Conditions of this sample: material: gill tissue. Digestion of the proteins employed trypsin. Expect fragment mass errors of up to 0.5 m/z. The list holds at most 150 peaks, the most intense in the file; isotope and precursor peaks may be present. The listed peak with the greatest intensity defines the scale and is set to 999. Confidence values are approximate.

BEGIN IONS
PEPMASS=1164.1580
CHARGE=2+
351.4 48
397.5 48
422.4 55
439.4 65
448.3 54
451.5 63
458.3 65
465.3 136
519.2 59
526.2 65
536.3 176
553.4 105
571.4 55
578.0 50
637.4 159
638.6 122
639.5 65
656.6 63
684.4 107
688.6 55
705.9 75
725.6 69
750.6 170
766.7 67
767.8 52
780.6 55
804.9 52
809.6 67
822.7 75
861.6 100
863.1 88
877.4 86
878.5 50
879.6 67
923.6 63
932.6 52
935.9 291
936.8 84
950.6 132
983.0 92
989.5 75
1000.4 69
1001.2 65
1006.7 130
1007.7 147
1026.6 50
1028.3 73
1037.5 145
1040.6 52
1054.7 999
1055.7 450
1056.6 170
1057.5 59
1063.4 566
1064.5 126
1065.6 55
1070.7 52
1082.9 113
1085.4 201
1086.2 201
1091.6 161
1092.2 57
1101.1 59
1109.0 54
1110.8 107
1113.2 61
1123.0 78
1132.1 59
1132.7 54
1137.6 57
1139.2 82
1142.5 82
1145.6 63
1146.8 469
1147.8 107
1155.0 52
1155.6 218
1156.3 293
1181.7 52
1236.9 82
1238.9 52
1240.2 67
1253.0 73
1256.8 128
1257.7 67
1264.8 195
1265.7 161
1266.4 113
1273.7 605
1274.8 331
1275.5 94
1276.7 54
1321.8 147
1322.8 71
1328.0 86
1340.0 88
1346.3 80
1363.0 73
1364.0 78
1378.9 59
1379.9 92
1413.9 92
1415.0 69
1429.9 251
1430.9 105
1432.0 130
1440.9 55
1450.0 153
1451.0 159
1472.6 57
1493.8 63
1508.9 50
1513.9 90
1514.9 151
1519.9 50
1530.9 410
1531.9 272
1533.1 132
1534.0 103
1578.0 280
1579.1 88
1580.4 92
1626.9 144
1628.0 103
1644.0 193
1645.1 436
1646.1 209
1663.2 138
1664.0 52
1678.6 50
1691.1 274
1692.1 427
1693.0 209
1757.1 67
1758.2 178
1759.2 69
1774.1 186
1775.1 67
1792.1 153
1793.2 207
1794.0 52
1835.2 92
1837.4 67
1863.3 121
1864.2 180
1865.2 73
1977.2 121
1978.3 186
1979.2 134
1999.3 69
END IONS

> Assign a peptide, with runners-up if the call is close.
ASGIELIITRPLGGAQLTANFGK
Estimated probability: 0.99

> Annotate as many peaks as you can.
1054.7 b10
1273.7 y13
1055.7 b10 M+1
1530.9 y15
1274.8 y13 M+1
935.9 y18^2
1578.0 b16
1691.1 b17
1531.9 y15 M+1
1429.9 y14
1793.2 b18 M+1
1085.4 y21^2
1264.8 b12
1644.0 y16
1774.1 b18-H2O
536.3 y5
750.6 y7
1265.7 b12 M+1
637.4 y6
1451.0 b15 M+1
1450.0 b15
1792.1 b18
1321.8 b13
1626.9 y16-NH3
465.3 y4
1006.7 y10
1432.0 b15-H2O
1863.3 b19
1977.2 b20
684.4 b7
553.4 b6-H2O
1430.9 y14 M+1
1628.0 y16-NH3 M+1
861.6 y8-NH3
1513.9 y15-NH3
1579.1 b16 M+1
822.7 y16^2
1322.8 b13 M+1
1999.3 y19
1757.1 y17
458.3 b5
1378.9 b14
571.4 b6
448.3 y4-NH3
878.5 y8
1026.6 a10

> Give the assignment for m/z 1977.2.
For m/z 1977.2, the assignment is b20: the first 20 residues (ASGIELIITRPLGGAQLTAN), charge 1+.

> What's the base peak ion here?
m/z 1054.7 is assigned as b10, that is, the first 10 residues (ASGIELIITR), charge 1+.

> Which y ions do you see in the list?
y4, y5, y6, y7, y8, y10, y13, y14, y15, y16, y17, y18, y19 and y21.